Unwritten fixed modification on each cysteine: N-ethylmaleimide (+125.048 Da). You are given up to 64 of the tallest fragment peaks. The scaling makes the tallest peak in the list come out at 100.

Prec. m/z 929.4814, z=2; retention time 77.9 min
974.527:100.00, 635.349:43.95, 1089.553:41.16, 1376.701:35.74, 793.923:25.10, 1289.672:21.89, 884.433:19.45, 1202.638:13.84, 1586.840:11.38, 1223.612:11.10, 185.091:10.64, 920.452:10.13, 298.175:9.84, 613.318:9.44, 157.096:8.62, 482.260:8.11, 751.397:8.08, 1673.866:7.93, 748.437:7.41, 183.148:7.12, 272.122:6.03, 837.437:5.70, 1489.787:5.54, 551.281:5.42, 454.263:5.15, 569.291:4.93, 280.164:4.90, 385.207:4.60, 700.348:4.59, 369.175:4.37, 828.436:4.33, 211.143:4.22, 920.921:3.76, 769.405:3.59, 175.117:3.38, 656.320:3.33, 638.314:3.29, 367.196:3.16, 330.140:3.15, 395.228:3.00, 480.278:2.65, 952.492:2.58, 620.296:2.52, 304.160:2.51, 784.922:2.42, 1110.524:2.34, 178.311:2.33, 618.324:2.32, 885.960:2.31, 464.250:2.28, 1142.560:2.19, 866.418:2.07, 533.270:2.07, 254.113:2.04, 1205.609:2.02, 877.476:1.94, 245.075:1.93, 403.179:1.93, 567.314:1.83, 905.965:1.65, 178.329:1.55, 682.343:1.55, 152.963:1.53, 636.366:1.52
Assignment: SPSPISSIDPEIPSYLR (prob. 99%)
Mods: none
Chemical formula: C83H132N20O28
Mass error: -2.0 ppm
Share of listed intensity explained: 90%
Backbone bonds with an ion: 13 of 16
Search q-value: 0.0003
Neutral mass: 1856.948 Da
Order not fixed by the main ion series: P13-L16
Peak labels: {"157.096": "a2", "175.117": "y1", "183.148": "PI-28 internal", "185.091": "b2", "211.143": "PI internal", "254.113": "b3-18", "272.122": "b3", "280.164": "SPI-18 internal", "298.175": "SPI internal", "369.175": "b4", "385.207": "SPIS internal", "395.228": "PSPI internal", "403.179": "SSID internal", "454.263": "a5", "464.250": "b5-18", "482.260": "b5", "551.281": "b6-18", "569.291": "b6", "613.318": "PISSID internal", "618.324": "y5-17", "635.349": "y5", "638.314": "b7-18", "656.320": "b7", "748.437": "y6", "751.397": "b8-18", "769.405": "b8", "784.922": "y14-18^2", "793.923": "y14^2", "828.436": "y15-18^2", "837.437": "y15^2", "866.418": "b9-18", "877.476": "y7", "884.433": "b9", "885.960": "y16^2", "974.527": "y8", "1089.553": "y9", "1110.524": "b11", "1202.638": "y10", "1205.609": "b12-18", "1223.612": "b12", "1289.672": "y11", "1376.701": "y12", "1489.787": "y13", "1586.840": "y14", "1673.866": "y15"}

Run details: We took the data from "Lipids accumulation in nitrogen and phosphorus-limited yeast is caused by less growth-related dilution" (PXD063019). Species listed for the study: Yarrowia lipolytica and Rhodotorula toruloides. Conditions of this sample: strain: IFO0880; material: cells; method: label-free data-dependent acquisition, Orbitrap Fusion Lumos. Proteolysis: trypsin. The fragmentation method was HCD.